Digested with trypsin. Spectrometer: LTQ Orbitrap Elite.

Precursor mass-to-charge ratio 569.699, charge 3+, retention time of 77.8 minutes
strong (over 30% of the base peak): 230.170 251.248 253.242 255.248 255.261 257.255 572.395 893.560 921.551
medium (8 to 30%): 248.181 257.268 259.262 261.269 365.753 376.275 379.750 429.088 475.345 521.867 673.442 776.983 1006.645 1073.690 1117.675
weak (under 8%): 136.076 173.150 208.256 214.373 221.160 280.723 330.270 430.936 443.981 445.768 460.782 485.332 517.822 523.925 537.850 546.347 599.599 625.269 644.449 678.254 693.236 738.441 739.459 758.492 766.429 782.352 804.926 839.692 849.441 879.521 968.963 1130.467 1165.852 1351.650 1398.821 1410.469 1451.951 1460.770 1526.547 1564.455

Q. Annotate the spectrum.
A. 376.275: y1 +K[TMT6plex]; 475.345: y2 +V; 572.395: y3 +P; 673.442: y4 +T; 644.449: b2 +[TMT6plex]-K[TMT6plex]G; 758.492: b3 +N; 379.750: b3^2+; 921.551: b4 +Y; 517.822: b5^2+ +I; 1117.675: b6-H2O; 893.560: a4; 136.076: immonium Y; 230.170: intact tag

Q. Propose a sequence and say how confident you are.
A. [TMT6plex]-K[TMT6plex]GNYITPVK[TMT6plex]
Reliability: 99%
Alternatives: n/a

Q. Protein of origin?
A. Pro-cathepsin H (A0A3Q2EBH0), residues 117 to 125.

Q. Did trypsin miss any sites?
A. 1 missed, following K1.

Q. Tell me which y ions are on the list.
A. y1, y2, y3 and y4.